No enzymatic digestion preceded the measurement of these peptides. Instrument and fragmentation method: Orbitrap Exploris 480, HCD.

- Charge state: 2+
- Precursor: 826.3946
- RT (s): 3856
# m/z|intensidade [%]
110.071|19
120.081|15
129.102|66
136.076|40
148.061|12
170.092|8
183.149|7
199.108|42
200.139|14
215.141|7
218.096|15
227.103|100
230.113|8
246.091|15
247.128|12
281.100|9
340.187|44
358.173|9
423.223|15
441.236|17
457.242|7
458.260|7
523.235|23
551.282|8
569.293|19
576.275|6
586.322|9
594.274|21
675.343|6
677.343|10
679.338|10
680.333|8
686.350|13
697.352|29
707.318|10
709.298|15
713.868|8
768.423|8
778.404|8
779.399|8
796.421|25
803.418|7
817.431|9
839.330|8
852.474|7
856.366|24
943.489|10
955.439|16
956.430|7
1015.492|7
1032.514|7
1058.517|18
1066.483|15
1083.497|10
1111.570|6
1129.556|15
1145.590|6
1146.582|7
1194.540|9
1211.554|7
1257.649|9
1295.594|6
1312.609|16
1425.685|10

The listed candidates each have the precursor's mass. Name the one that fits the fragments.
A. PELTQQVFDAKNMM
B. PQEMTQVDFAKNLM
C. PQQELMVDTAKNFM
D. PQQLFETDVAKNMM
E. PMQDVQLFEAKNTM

A (PELTQQVFDAKNMM).

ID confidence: confident
Peak identities: immonium F 120.081; a2 199.108; AK internal 200.139; LT internal 215.141; NM-CO internal 218.096; b2 227.103; TQ internal 230.113; NM internal 246.091; y2 281.100; b3 340.187; TQQ internal 358.173; b4-H2O 423.223; b4 441.236; TQQV internal 457.242; y4 523.235; b5-H2O 551.282; b5 569.293; y5 594.274; b12-H2O^2 677.343; b6-H2O 679.338; b12^2 686.350; b6 697.352; y6 709.298; a7 768.423; b7-H2O 778.404; b7-NH3 779.399; b7 796.421; y7 856.366; b8 943.489; y8 955.439; b9 1058.517; y9 1083.497; b10 1129.556; y10-NH3 1194.540; y10 1211.554; b11 1257.649; y11 1312.609; y12 1425.685